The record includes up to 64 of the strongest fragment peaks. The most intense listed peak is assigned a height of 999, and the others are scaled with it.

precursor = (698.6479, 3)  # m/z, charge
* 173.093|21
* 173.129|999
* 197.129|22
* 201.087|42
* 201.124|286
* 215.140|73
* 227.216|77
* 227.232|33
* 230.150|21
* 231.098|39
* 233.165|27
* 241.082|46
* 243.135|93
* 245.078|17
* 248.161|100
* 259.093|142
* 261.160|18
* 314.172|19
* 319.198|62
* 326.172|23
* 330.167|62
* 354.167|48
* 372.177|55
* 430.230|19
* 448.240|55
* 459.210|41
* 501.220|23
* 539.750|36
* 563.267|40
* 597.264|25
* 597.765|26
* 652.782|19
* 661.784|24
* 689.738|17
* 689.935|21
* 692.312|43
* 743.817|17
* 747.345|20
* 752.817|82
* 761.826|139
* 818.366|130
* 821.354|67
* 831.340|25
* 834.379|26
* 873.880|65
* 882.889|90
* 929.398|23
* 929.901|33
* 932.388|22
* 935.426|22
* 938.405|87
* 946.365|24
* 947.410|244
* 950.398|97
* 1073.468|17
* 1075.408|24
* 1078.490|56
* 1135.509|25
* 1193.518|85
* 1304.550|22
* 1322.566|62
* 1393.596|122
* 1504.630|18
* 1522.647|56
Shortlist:
1. SLEEIEAEDKEEEDEATK - very high, 99%
Mods: none
Chemical formula: C85H136N20O41
Mass error: +2.2 ppm
Matched intensity: 89%
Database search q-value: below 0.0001
Protein's organism: Danio rerio
Neutral mass: 2092.922 Da
Stretches of unproven order: S1-L2, T17-K18
Ion assignments:
* 173.093|21 "AT internal"
* 173.129|999 "a2+"
* 197.129|22 "n/a"
* 201.087|42 "EA internal"
* 201.124|286 "b2+"
* 215.140|73 "LE-CO internal"
* 227.216|77 "n/a"
* 227.232|33 "n/a"
* 230.150|21 "y2-H2O+"
* 231.098|39 "EE-CO internal"
* 233.165|27 "n/a"
* 241.082|46 "EE-H2O internal"
* 243.135|93 "LE internal"
* 245.078|17 "ED internal"
* 248.161|100 "y2+"
* 259.093|142 "EE internal"
* 261.160|18 "n/a"
* 314.172|19 "IEA internal"
* 319.198|62 "y3+"
* 326.172|23 "n/a"
* 330.167|62 "b3+"
* 354.167|48 "LEE-H2O internal"
* 372.177|55 "LEE internal"
* 430.230|19 "y4-H2O+"
* 448.240|55 "y4+"
* 459.210|41 "b4+"
* 501.220|23 "EEIE internal"
* 539.750|36 "y9++"
* 563.267|40 "y5+"
* 597.264|25 "y10++"
* 597.765|26 "y10++ isotope"
* 652.782|19 "y11-H2O++"
* 661.784|24 "y11++"
* 689.738|17 "n/a"
* 689.935|21 "n/a"
* 692.312|43 "y6+"
* 743.817|17 "n/a"
* 747.345|20 "n/a"
* 752.817|82 "y13-H2O++"
* 761.826|139 "y13++"
* 818.366|130 "y14++"
* 821.354|67 "y7+"
* 831.340|25 "n/a"
* 834.379|26 "n/a"
* 873.880|65 "y15-H2O++"
* 882.889|90 "y15++"
* 929.398|23 "n/a"
* 929.901|33 "n/a"
* 932.388|22 "y8-H2O+"
* 935.426|22 "n/a"
* 938.405|87 "y16-H2O++"
* 946.365|24 "n/a"
* 947.410|244 "y16++"
* 950.398|97 "y8+"
* 1073.468|17 "n/a"
* 1075.408|24 "n/a"
* 1078.490|56 "y9+"
* 1135.509|25 "n/a"
* 1193.518|85 "y10+"
* 1304.550|22 "y11-H2O+"
* 1322.566|62 "y11+"
* 1393.596|122 "y12+"
* 1504.630|18 "y13-H2O+"
* 1522.647|56 "y13+"
Looks chimeric with: FLEATSGMSPAER (2+), giving 261.16 = b2+, 747.35 = y7+, 834.38 = y8+, 935.43 = y9+, 1135.51 = y11+

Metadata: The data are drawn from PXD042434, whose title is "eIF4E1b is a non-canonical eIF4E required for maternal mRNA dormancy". Sample source (organism): Danio rerio. The digesting enzyme was trypsin. The data were collected using HCD fragmentation.